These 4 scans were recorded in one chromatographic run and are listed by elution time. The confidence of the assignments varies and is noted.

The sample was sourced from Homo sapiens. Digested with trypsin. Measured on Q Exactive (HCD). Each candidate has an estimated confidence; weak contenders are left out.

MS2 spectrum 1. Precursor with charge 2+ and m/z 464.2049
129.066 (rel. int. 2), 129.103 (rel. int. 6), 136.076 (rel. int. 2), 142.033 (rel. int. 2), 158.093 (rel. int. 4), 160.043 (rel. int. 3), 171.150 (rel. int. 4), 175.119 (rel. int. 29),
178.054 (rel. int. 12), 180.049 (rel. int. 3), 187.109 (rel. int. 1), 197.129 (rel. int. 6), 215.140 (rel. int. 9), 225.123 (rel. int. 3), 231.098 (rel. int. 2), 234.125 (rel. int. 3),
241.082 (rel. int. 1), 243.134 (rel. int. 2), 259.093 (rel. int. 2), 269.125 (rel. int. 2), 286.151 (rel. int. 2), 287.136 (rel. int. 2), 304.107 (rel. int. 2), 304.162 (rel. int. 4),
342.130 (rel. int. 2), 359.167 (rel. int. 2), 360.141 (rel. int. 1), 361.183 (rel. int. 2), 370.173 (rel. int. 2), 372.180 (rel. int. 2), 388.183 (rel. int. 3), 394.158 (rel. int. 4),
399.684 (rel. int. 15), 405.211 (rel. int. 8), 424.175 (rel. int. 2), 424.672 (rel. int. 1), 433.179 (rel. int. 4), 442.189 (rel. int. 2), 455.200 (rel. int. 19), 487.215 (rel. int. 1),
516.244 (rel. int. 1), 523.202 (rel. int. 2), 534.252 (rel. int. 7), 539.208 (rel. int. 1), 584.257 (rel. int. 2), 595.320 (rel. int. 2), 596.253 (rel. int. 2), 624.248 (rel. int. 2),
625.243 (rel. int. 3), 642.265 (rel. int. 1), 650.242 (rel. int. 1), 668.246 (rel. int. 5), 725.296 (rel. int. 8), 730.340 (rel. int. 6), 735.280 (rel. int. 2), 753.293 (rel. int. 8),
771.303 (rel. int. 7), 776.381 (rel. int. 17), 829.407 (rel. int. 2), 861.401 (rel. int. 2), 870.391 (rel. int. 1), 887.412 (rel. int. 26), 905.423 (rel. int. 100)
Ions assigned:
m/z 175.119: y1
m/z 304.162: y2
m/z 405.211: y3
m/z 534.252: y4
m/z 399.684: y6(2+)
m/z 243.134: b2
m/z 394.158: b3
m/z 523.202: b4
m/z 624.248: b5
m/z 753.293: b6
m/z 158.093: y1-NH3
m/z 286.151: y2-H2O
m/z 287.136: y2-NH3
m/z 388.183: y3-NH3
m/z 516.244: y4-H2O
m/z 668.246: y5-NH3
m/z 225.123: b2-H2O
m/z 735.280: b6-H2O
m/z 215.140: a2
m/z 596.253: a5
m/z 725.296: a6
m/z 455.200: p-H2O(2+)
m/z 342.130: int ETE-H2O
m/z 360.141: int ETE
Sequences that fit:
1. EIEETER + a sodium ion in place of a proton (+21.982 Da) (site open), probability 0.90
Neutral mass: 926.395 Da

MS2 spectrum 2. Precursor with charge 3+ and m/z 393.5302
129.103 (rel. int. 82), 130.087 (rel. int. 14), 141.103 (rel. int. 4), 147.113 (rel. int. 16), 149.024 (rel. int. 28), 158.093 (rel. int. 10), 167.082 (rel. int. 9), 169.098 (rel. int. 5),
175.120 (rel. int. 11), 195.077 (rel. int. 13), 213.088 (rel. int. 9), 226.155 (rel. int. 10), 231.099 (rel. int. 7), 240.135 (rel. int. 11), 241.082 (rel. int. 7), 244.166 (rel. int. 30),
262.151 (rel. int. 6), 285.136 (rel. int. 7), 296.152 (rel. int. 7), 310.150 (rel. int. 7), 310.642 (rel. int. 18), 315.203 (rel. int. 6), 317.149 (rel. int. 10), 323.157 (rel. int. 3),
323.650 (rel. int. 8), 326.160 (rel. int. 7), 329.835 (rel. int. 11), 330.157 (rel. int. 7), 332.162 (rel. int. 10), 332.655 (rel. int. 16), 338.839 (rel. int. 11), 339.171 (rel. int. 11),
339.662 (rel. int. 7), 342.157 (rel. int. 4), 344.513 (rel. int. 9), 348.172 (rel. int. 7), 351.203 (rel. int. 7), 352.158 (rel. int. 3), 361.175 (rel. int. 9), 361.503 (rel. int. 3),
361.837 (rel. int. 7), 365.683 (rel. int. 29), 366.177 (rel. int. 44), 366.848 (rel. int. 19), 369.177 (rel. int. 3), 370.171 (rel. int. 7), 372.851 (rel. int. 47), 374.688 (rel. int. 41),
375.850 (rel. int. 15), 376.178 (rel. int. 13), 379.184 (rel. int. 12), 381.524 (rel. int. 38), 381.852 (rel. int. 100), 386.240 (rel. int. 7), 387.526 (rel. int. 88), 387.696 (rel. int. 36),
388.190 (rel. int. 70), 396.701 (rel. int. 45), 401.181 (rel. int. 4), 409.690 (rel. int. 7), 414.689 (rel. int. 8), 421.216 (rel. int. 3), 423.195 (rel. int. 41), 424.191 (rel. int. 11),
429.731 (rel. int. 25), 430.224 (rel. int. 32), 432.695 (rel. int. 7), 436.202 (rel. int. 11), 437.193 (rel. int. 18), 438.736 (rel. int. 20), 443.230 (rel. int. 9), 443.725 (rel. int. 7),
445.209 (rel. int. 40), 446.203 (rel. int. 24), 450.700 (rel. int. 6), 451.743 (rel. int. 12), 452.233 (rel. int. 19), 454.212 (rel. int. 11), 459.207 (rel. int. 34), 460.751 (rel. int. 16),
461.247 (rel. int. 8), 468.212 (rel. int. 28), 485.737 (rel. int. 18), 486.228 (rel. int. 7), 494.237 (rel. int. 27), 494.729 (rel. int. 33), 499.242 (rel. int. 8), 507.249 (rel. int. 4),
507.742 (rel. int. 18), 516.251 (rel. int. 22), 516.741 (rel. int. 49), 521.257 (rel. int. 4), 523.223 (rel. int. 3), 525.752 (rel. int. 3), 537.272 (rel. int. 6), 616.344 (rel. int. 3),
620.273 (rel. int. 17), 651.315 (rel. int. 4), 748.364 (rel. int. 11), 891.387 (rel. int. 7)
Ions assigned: no assignments
Sequences that fit: no peptide assigned
Neutral mass: 1177.569 Da

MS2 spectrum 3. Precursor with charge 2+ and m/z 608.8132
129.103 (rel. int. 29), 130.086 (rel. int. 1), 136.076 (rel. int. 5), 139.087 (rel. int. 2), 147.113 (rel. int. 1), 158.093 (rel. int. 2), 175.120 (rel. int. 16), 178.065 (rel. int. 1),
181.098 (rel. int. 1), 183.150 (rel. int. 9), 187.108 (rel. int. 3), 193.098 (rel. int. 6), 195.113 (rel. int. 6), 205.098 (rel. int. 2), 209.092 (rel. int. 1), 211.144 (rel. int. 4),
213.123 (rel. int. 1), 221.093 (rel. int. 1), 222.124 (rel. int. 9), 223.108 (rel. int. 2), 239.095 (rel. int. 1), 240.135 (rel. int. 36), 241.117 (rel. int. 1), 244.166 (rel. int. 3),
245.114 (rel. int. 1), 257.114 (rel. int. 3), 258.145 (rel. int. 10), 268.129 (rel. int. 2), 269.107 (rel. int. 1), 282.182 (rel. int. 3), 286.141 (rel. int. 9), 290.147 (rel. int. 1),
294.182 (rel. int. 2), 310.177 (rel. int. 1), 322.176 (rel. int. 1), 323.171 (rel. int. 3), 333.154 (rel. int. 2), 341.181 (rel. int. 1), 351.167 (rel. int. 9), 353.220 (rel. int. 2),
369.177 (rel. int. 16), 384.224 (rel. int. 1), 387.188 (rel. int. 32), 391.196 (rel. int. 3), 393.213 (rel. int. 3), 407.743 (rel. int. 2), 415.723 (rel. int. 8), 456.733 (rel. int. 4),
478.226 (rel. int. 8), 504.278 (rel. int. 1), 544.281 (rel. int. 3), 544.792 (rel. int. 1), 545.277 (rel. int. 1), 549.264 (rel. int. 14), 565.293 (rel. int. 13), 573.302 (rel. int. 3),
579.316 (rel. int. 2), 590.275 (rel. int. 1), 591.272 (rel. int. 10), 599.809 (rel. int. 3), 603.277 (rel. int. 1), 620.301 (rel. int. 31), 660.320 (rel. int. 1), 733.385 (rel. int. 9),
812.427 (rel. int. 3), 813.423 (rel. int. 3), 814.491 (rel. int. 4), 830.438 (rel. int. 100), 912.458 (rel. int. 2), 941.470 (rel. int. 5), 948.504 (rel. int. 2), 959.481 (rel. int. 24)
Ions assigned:
m/z 175.120: y1
m/z 290.147: y2
m/z 391.196: y3
m/z 478.226: y4
m/z 549.264: y5
m/z 620.301: y6
m/z 733.385: y7
m/z 830.438: y8
m/z 415.723: y8(2+)
m/z 959.481: y9
m/z 258.145: b2
m/z 387.188: b3
m/z 158.093: y1-NH3
m/z 603.277: y6-NH3
m/z 812.427: y8-H2O
m/z 941.470: y9-H2O
m/z 240.135: b2-H2O
m/z 241.117: b2-NH3
m/z 369.177: b3-H2O
m/z 579.316: b5-H2O
m/z 599.809: p-H2O(2+)
m/z 183.150: int PI-CO
m/z 211.144: int PI
m/z 282.182: int PIA
m/z 353.220: int PIAA
Sequences that fit:
1. EKEPIAASTN(deam)R, probability 0.99
Molecular formula: C50H85N15O20
Theoretical neutral mass: 1215.6095 Da
Precursor mass error: +1.9 ppm
Matched intensity: 67%
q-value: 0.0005
Neutral mass: 1215.612 Da

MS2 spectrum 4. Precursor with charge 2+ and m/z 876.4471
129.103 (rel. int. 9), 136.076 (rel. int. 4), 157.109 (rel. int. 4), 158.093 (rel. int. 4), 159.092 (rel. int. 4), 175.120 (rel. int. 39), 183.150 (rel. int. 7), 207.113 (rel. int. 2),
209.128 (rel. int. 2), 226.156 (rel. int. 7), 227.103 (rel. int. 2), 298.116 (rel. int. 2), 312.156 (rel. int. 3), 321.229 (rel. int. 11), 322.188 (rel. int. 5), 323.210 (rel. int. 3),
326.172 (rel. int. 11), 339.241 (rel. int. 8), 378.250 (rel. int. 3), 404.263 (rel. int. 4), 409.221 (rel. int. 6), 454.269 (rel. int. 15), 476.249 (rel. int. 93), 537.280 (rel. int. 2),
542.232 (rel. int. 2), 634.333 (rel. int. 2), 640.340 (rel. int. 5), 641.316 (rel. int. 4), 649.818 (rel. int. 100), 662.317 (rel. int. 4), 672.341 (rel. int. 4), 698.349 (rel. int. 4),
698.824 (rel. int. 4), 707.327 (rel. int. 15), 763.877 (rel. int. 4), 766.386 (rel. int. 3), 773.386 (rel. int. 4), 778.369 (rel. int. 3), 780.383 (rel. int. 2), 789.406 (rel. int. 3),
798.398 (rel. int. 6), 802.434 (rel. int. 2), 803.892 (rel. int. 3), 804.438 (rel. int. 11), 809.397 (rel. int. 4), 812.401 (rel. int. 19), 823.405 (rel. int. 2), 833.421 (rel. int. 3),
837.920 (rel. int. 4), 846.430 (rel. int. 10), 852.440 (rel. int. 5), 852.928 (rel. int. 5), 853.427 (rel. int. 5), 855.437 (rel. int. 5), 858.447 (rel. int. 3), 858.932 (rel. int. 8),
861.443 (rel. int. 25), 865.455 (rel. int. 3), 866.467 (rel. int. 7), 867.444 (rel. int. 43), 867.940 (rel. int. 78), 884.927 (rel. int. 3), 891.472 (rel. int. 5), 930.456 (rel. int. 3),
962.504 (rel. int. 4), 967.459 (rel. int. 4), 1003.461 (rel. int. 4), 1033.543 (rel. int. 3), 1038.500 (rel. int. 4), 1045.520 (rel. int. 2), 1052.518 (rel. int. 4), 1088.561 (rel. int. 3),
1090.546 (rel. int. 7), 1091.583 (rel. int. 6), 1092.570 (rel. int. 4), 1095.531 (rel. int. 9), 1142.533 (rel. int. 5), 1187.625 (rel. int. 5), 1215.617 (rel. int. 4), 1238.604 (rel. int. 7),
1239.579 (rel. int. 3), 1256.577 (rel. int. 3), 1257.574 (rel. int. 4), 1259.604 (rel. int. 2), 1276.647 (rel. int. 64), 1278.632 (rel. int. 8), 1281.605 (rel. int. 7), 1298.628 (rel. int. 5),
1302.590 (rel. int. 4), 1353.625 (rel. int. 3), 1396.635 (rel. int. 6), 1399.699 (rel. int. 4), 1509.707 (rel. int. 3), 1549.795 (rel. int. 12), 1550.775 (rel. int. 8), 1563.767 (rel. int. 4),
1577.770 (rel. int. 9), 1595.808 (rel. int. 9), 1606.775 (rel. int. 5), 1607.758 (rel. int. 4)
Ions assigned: no assignments
Sequences that fit: unknown
Neutral mass: 1750.880 Da